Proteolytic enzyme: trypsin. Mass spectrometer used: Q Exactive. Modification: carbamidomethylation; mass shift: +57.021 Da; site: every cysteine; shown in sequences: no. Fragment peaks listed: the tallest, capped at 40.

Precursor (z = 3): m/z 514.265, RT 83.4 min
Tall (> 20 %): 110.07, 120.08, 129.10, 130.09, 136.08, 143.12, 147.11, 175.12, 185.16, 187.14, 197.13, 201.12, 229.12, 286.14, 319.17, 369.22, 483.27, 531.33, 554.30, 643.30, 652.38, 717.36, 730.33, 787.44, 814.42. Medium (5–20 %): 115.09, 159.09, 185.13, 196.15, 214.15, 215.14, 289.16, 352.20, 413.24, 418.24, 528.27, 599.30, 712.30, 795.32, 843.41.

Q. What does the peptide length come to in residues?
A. Length: 14 residues.

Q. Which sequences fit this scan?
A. VEIAVDALSCNPPR
Confidence: 99%

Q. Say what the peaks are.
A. 730.33 y6 | 369.22 y3 | 175.12 y1 | 229.12 b2 | 201.12 a2 | 483.27 y4 | 643.30 y5 | 286.14 int AVD | 413.24 b4 | 352.20 y3-17 | 843.41 y7

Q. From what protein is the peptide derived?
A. CTNNA (MEDL_25726, A0A8S3RZT4), residues 502 to 515.

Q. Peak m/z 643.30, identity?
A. m/z 643.30 = y5; the last 5 residues (CNPPR), charge 1+.

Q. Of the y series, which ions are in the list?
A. y1, y3, y4, y5, y6 and y7.

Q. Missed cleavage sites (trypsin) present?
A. None.